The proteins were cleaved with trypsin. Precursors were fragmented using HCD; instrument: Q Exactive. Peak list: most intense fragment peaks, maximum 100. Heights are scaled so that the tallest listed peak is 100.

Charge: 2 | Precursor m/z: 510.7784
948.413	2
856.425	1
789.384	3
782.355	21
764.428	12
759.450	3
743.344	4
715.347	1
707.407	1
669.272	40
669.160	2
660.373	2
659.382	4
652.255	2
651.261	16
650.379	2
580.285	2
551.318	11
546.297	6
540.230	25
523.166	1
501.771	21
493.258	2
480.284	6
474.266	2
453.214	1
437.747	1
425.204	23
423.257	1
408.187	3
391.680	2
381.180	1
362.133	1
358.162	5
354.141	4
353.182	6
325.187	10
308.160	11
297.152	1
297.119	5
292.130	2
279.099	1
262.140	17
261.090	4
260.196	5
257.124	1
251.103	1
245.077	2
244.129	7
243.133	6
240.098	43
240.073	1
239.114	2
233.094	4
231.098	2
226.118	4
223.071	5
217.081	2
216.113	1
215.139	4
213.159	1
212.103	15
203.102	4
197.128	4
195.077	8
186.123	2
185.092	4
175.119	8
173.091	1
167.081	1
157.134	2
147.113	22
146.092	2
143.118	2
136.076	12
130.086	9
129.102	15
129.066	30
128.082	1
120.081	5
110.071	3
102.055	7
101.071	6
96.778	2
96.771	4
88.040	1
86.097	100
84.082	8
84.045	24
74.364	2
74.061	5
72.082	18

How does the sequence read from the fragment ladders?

The precursor at m/z 510.7784 with charge 2+ has a neutral mass of 1019.542 Da.

y-ion series, C-terminus onward, starting at 19.018 (water plus a proton):
y1 147.113: +128.095 = K
y2 260.196: +113.083 = L/I
y3 423.257: +163.061 = Y
y4 480.284: +57.027 = G
y5 551.318: +71.034 = A
y6 650.379: +99.061 = V
y7 707.407: +57.028 = G
y8 764.428: +57.021 = G
Between the last y ion and the whole peptide (MH+): 256.12 = a mass that would fit Q + Q

Reading, N- to C-terminus: <gap 256.12>GGVAGYLK (unresolved stretches are given as masses). Mass does not tell L from I, so L stands for either.

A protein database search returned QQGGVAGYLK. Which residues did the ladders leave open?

Gap 256.12 -> QQ (256.117)
Whole peptide: calculated 1019.540 Da, measured 1019.542.

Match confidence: very high
Assignments: 147.11 y1 +K, 260.20 y2 +L, 423.26 y3 +Y, 480.28 y4 +G, 551.32 y5 +A, 650.38 y6 +V, 707.41 y7 +G, 764.43 y8 +G, 257.12 b2 +QQ, 129.10 y1-18, 130.09 y1-17, 239.11 b2-18, 240.10 b2-17, 297.12 b3-17, 354.14 b4-17, 580.29 b7-18, 743.34 b8-18, 856.43 b9-18, 101.07 a1, 501.77 precursor-18^2, 129.07 internal AG, 292.13 internal AGY, 72.08 imm. V, 84.05 imm. Q-17, 84.08 imm. K-17, 86.10 imm. L/I, 136.08 imm. Y